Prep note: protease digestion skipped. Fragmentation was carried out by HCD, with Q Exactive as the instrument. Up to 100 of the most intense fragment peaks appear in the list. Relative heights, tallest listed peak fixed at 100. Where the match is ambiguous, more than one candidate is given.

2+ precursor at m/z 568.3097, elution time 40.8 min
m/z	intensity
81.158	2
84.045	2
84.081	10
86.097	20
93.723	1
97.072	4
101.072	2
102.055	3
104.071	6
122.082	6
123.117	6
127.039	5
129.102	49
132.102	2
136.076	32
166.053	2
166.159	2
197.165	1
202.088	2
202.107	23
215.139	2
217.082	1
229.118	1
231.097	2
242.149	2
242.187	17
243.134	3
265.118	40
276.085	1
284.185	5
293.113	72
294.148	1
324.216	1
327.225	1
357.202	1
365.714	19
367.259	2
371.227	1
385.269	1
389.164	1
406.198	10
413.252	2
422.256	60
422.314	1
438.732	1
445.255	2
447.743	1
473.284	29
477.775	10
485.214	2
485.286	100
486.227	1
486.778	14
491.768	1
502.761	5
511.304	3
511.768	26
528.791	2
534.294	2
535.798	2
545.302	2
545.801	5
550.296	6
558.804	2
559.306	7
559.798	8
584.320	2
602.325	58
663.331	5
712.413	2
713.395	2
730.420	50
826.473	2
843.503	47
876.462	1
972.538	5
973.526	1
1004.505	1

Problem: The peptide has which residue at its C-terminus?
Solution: Leucine or isoleucine, written L/I.

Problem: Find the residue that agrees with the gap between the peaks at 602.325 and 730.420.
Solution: The interval measures 128.095 and matches lysine (K), residue mass 128.095.

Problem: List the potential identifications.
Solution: YELKEGRQI
Conf.: very strong

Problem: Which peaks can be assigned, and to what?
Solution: y1 = 132.102; y4 = 473.284; y5 = 602.325; y6 = 730.420; y6^2 = 365.714; y7 = 843.503; y7^2 = 422.256; y8 = 972.538; y8^2 = 486.778; b2 = 293.113; b3 = 406.198; b4 = 534.294; b5 = 663.331; b7 = 876.462; b7^2 = 438.732; b8 = 1004.505; b8^2 = 502.761; y2-H2O = 242.149; y2-NH3 = 243.134; y5-H2O = 584.320; y6-H2O = 712.413; y6-NH3 = 713.395; y6-NH3^2 = 357.202; y7-NH3 = 826.473; y7-H2O^2 = 413.252; y8-H2O^2 = 477.775; a2 = 265.118; precursor-H2O^2 = 559.306; precursor-NH3^2 = 559.798; int(LK) = 242.187; int(ELK) = 371.227; imm. E-H2O = 84.045; imm. K-NH3 = 84.081; imm. L/I = 86.097; imm. Q = 101.072; imm. E = 102.055; imm. Y = 136.076

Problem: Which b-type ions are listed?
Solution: b2, b3, b4, b5, b7 and b8.

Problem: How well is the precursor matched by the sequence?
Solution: Computed m/z 568.3089, giving +1.3 ppm error.

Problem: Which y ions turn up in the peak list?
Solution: y1, y4, y5, y6, y7 and y8.